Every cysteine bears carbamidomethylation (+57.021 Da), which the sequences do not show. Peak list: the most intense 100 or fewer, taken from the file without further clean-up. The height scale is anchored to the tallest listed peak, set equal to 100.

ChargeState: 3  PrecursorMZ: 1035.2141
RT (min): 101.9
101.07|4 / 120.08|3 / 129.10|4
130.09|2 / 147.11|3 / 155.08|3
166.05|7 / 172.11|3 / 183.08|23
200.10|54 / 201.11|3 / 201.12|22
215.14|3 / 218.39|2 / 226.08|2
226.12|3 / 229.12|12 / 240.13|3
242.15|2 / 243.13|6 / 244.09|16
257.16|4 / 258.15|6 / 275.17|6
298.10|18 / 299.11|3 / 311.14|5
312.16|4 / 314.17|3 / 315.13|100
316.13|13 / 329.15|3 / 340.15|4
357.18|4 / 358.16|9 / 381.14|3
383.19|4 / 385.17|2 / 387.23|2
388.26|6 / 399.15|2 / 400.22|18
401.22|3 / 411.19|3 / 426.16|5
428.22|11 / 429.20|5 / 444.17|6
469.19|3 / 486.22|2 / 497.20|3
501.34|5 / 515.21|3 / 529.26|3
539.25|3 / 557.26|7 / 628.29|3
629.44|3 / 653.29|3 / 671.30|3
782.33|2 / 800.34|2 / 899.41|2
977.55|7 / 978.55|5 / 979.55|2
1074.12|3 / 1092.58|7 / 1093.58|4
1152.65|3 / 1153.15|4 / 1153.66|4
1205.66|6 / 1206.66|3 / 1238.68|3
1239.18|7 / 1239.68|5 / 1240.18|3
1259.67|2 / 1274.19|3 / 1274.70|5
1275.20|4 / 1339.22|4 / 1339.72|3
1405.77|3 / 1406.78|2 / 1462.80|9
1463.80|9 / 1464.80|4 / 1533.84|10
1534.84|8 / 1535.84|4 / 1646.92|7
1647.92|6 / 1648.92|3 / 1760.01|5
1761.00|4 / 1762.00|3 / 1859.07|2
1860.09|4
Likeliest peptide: AQDIEAGDGTTSVVIIAGSLLDSCTKLLQK
Conf.: 0.99
Modifications: only the fixed ones; Neutral mass: 3102.620 Da
Peaks accounted for: 101.07 immonium Q, 129.10 y1-H2O, 130.09 y1-NH3, 147.11 y1, 172.11 a2, 183.08 b2-NH3, 200.10 b2, 201.11 b2 isotope, 201.12 int SL, 215.14 int IE-CO, 229.12 int DI, 242.15 int LQ, 243.13 int IE, 244.09 int QD, 257.16 y2-H2O, 258.15 y2-NH3, 275.17 y2, 298.10 b3-NH3, 299.11 b3-NH3 isotope, 314.17 int IEA, 315.13 b3, 316.13 b3 isotope, 340.15 int DIE-H2O, 357.18 int QDI, 358.16 int DIE, 387.23 int TSVV, 388.26 y3, 400.22 a4, 401.22 a4 isotope, 411.19 b4-NH3, 428.22 b4, 429.20 int DIEA, 486.22 int QDIE, 501.34 y4, 529.26 a5, 539.25 b5-H2O, 557.26 b5, 628.29 b6, 629.44 y5, 782.33 b8-H2O, 800.34 b8, 977.55 y8, 978.55 y8 isotope, 979.55 y8 2nd isotope, 1092.58 y9, 1093.58 y9 isotope, 1152.65 y22++, 1153.15 y22++ isotope, 1153.66 y22++ 2nd isotope, 1205.66 y10, 1206.66 y10 isotope, 1238.68 y24++, 1239.18 y24++ isotope, 1239.68 y24++ 2nd isotope, 1240.18 y24++ 3rd isotope, 1274.19 y25++, 1274.70 y25++ isotope, 1275.20 y25++ 2nd isotope, 1405.77 y12, 1406.78 y12 isotope, 1462.80 y13, 1463.80 y13 isotope, 1464.80 y13 2nd isotope, 1533.84 y14, 1534.84 y14 isotope, 1535.84 y14 2nd isotope, 1646.92 y15, 1647.92 y15 isotope, 1648.92 y15 2nd isotope, 1760.01 y16, 1761.00 y16 isotope, 1762.00 y16 2nd isotope, 1859.07 y17, 1860.09 y17 isotope

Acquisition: Organism: Homo sapiens. The sample: strain: U2OS; material: cells; treatment: MG132 (proteasome inhibitor); dose: 10 µM; time: 4 h; medium: DMEM with 10% fetal bovine serum; extract: diGly (K-ε-GG) antibody enrichment; fraction: pool P2. Enzyme used for proteolysis: trypsin. The instrument was Q Exactive, and the fragmentation method was HCD.